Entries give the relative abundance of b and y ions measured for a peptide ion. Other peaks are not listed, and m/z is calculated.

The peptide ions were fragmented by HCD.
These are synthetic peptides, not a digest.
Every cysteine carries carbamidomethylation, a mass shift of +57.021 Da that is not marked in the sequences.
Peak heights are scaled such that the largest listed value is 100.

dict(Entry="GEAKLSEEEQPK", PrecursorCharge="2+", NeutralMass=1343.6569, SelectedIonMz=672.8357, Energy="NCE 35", mz=np.array([147.11,187.07,244.17,258.11,372.22,499.29,544.29,579.80,644.33,759.35,844.40,846.38,959.47,1101.51]), i=np.array([32,26,100,22,15,32,43,34,18,23,23,91,76,22]), ion=["y1","b2","y2","b3","y3","b5","y9++","y10++","y11++","y6","b8","y7","y8","b10"])

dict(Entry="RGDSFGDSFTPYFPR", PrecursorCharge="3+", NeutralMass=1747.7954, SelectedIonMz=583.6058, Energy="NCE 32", mz=np.array([175.12,272.17,282.13,291.66,310.64,329.16,340.18,368.16,390.71,411.67,416.19,419.24,464.24,485.21,535.73,563.26,582.30,620.28,679.36,735.31,780.40,822.34,927.47,969.41,1014.50,1070.45]), i=np.array([3,8,1,1,1,3,33,1,6,3,5,13,1,1,10,8,22,7,100,30,18,32,4,18,1,6]), ion=["y1","y2","b5++","y4++","b6++","b3","y5++","b7++","y6++","b8++","b4","y3","y7++","b9++","b10++","b5","y4","b6","y5","b7","y6","b8","y7","b9","y8","b10"])

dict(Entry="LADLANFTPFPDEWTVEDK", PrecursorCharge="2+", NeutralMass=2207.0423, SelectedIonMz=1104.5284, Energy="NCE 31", mz=np.array([147.11,185.13,262.14,300.16,391.18,413.24,484.28,490.25,591.30,598.32,633.29,732.34,745.39,777.38,846.44,906.42,1021.45,1118.50,1265.57,1362.62,1463.67,1610.74,1724.78,1795.82]), i=np.array([4,6,5,48,10,8,11,8,16,6,1,2,9,13,7,10,2,41,6,100,39,12,11,4]), ion=["y1","b2","y2","b3","y3","b4","b5","y4","y5","b6","y10++","y12++","b7","y6","b8","y7","y8","y9","y10","y11","y12","y13","y14","y15"])

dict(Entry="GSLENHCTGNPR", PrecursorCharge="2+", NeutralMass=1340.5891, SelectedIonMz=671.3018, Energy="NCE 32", mz=np.array([175.12,258.14,272.17,386.21,387.19,421.19,443.24,478.21,542.73,544.28,599.28,638.29,642.79,704.31,798.32,841.37,955.42,1070.43,1084.46]), i=np.array([8,12,43,7,8,43,27,39,32,42,35,24,9,100,16,55,52,20,28]), ion=["y1","b3","y2","y3","b4","y7++","y4","y8++","y9++","y5","y10++","b6","y11++","y6","b7","y7","y8","b10","y9"])

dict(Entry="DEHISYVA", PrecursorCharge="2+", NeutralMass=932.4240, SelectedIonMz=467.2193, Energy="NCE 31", mz=np.array([189.12,291.63,382.14,495.22,582.25,745.32,844.38]), i=np.array([17,3,100,56,64,31,6]), ion=["y2","b5++","b3","b4","b5","b6","b7"])

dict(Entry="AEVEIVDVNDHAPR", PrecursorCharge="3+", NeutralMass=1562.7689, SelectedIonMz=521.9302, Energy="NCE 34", mz=np.array([175.12,201.09,240.64,272.17,298.15,300.16,343.21,355.17,404.71,429.20,462.22,480.27,511.75,542.28,568.30,595.29,632.82,682.35,709.34,808.41,923.43,1022.50,1135.59,1264.63]), i=np.array([6,100,4,29,2,12,23,9,27,7,39,42,62,1,32,12,16,7,35,22,52,30,7,1]), ion=["y1","b2","y4++","y2","y5++","b3","y3","y6++","y7++","b4","y8++","y4","y9++","b5","y10++","y5","y11++","y12++","y6","y7","y8","y9","y10","y11"])

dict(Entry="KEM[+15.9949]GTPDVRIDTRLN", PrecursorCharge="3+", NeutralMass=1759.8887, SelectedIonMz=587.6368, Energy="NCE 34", mz=np.array([133.06,246.14,258.14,405.18,493.79,503.29,563.25,599.83,618.32,629.81,650.35,678.87,752.38,775.33,816.90]), i=np.array([15,2,2,2,100,20,3,6,3,4,2,9,8,19,7]), ion=["y1","y2","b2","b3","y8++","y4","b5","y10++","y5","b11++","y11++","y12++","y13++","b7","y14++"])

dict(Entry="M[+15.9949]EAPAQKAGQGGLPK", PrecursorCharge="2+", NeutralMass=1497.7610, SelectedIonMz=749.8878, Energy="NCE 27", mz=np.array([147.11,244.17,277.09,348.12,357.25,471.29,516.21,576.33,611.85,628.31,644.27,656.37,727.41,843.40,855.50,983.56,1028.48,1054.60,1151.65,1222.69,1255.61]), i=np.array([2,86,51,72,2,11,3,95,74,3,7,12,20,7,17,9,4,7,100,12,48]), ion=["y1","y2","b2","b3","y3","y5","b5","y12++","y13++","b13++","b6","y7","y8","b8","y9","y10","b10","y11","y12","y13","b13"])

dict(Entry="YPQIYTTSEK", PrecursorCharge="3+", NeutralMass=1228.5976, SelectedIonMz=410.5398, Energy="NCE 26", mz=np.array([147.11,261.12,276.16,363.19,389.18,464.24,502.27,565.28]), i=np.array([100,26,22,88,59,20,90,29]), ion=["y1","b2","y2","y3","b3","y4","b4","y5"])

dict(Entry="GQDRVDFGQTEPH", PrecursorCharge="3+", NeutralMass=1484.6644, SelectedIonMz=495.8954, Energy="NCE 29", mz=np.array([156.08,186.09,229.11,242.11,253.13,301.11,306.14,334.65,336.16,382.17,408.19,409.69,438.20,457.22,483.22,502.23,552.76,556.28,611.28,650.80,668.30,671.31,815.37,818.38,875.40,930.40,1003.46]), i=np.array([22,22,1,4,100,1,3,1,3,6,2,6,9,7,40,2,1,5,9,30,20,57,4,19,19,1,4]), ion=["y1","b2","b4++","y4++","y2","b3","y5++","y6++","b6++","y3","y7++","b7++","b8++","b4","y4","b9++","b10++","b5","y5","y11++","y6","b6","y7","b7","b8","y8","b9"])